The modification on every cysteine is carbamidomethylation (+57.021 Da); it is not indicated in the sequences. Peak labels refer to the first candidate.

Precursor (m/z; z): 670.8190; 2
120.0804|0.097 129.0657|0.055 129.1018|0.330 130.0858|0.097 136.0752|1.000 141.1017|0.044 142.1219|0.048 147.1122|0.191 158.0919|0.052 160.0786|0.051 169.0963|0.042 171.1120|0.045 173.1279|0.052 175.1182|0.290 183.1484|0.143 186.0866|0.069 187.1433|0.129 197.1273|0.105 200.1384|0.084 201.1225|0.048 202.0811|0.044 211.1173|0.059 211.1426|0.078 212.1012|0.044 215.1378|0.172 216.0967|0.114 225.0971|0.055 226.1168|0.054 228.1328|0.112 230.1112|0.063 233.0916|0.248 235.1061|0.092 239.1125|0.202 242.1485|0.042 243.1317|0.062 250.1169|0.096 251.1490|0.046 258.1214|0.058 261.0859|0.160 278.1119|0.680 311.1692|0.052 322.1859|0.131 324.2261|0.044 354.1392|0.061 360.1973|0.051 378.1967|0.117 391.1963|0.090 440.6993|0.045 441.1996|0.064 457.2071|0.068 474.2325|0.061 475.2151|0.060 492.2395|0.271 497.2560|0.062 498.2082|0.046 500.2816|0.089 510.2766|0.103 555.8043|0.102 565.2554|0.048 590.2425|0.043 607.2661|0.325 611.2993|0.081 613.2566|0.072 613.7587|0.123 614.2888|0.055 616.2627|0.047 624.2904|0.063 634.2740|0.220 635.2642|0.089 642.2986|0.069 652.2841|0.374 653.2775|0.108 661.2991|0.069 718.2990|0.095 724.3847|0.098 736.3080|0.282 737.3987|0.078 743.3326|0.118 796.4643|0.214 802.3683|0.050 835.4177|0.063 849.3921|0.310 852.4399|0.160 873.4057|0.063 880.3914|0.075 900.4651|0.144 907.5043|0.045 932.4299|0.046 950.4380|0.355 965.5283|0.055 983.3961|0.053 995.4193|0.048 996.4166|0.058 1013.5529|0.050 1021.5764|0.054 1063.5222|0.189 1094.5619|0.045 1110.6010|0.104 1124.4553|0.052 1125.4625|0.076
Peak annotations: y1 +K at 147.1122; y4 +SGS at 378.1967; y6 +N[+0.9840]N at 607.2661; y7 +E at 736.3080; y9 +TL at 950.4380; y10 +L at 1063.5222; b2 +YN at 278.1119; b3 +L at 391.1963; b4 +T at 492.2395; b7 +LEN[+0.9840] at 849.3921; y1-H2O at 129.1018; y1-NH3 at 130.0858; y6-NH3 at 590.2425; y7-H2O at 718.2990; y9-H2O at 932.4299; b2-NH3 at 261.0859; b4-H2O at 474.2325; b4-NH3 at 475.2151; a2 at 250.1169; immonium Y at 136.0752
Putative peptide: YNLTLEN[+0.9840]NSGSK - uncertain or YNLTLENN[+0.9840]SGSK - uncertain
The site of the modification is ambiguous.
Protein match: Titin (Ttn, A2ASS6)
Neutral mass: 1339.623 Da

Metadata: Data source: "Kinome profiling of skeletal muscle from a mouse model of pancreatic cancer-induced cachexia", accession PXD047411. The origin of the sample is Mus musculus. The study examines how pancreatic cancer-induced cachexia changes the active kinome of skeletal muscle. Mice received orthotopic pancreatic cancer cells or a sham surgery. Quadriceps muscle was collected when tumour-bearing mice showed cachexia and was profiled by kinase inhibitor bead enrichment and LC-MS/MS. Sample conditions: strain: C57BL/6J; material: quadriceps muscle; extract: multiplexed kinase inhibitor bead enrichment. The digesting enzyme was trypsin. The fragmentation method was HCD, and the measurements were made on Q Exactive HF.